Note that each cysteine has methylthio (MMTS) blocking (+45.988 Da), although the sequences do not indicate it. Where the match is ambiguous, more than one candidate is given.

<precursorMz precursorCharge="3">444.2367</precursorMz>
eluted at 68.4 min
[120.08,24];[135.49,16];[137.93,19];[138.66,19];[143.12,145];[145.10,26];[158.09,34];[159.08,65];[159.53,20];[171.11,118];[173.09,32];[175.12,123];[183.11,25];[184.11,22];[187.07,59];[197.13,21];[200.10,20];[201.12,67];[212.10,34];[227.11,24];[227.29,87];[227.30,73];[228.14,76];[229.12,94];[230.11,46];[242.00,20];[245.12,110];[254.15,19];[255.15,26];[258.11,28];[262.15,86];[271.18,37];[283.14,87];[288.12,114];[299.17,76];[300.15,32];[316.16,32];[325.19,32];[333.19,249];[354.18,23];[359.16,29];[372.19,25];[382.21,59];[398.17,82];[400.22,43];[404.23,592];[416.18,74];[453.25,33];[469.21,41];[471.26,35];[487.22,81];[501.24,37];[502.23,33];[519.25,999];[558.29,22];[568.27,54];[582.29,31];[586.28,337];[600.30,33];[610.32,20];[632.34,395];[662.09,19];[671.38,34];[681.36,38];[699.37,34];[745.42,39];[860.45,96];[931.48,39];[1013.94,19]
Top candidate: VAGATADILDAASR
Confidence in the match: very high, 99%
Other candidates: n/a
PTMs: none | Theoretical neutral mass: 1329.6888 Da | Precursor error: -0.4 ppm | Intensity explained: 83% | Bonds covered: 12 of 13 | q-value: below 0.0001
Peak labels: 175.12 -> y1+, 262.15 -> y2+, 333.19 -> y3+, 404.23 -> y4+, 519.25 -> y5+, 632.34 -> y6+, 745.42 -> y7+, 860.45 -> y8+, 931.48 -> y9+, 171.11 -> b2+, 228.14 -> b3+, 299.17 -> b4+, 400.22 -> b5+, 471.26 -> b6+, 586.28 -> b7+, 699.37 -> b8+, 158.09 -> y1-NH3+, 245.12 -> y2-NH3+, 316.16 -> y3-NH3+, 501.24 -> y5-H2O+, 502.23 -> y5-NH3+, 382.21 -> b5-H2O+, 453.25 -> b6-H2O+, 568.27 -> b7-H2O+, 681.36 -> b8-H2O+, 143.12 -> a2+, 271.18 -> a4+, 558.29 -> a7+, 671.38 -> a8+, 145.10 -> int(AT-CO), 159.08 -> int(AS), 173.09 -> int(AT), 187.07 -> int(AD), 200.10 -> int(AGA), 201.12 -> int(DI-CO), 212.10 -> int(GAT-H2O), 229.12 -> int(DI), 230.11 -> int(GAT), 258.11 -> int(DAA), 288.12 -> int(TAD), 300.15 -> int(ADI), 359.16 -> int(ATAD)

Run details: Organism: Arabidopsis thaliana. Seedlings in ½ MS or nitrogen-free ½ MS overnight, 50 µM biotin 1 h; streptavidin pull-down, on-bead trypsin digestion; nanoLC C18 120 min gradient, Orbitrap Exploris 480 DDA with FAIMS (CV −45/−60/−75 V). The sample: strain: Col-0; material: seedlings, 7-day-old; extract: streptavidin pull-down of biotinylated proteins, on-bead trypsin digest. Peptides were produced with trypsin as the protease. Instrument: Orbitrap Exploris 480, HCD.